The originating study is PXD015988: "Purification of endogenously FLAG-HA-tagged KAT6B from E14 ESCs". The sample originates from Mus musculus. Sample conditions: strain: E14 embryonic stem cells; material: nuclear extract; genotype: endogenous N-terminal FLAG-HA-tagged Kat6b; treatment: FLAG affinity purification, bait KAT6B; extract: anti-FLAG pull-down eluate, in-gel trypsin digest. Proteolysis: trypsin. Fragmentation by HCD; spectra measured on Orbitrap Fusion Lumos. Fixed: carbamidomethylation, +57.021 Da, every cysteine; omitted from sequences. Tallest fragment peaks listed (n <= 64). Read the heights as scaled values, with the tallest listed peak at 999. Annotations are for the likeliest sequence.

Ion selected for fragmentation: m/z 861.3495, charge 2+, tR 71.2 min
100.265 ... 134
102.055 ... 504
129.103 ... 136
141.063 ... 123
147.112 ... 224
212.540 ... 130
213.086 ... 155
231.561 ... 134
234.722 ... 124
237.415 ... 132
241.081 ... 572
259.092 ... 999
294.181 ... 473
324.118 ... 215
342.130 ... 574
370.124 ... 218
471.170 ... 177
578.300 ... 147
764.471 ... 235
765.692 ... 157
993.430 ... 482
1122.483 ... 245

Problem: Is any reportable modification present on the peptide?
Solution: Yes. On the peptide: cyclisation to pyroglutamate on the N-terminus.

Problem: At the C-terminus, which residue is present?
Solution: K = lysine.

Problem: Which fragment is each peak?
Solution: internal EE 259.092 | b3 342.130 | internal EE-H2O 241.081 | immonium E 102.055 | y8 993.430 | y2 294.181 | y9 1122.483 | y1 147.112 | b3-H2O 324.118 | b4 471.170 | b2 213.086 | y1-H2O 129.103

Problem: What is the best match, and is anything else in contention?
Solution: [Gln->pyro-Glu]-QTEEEEGEDNHFFK - high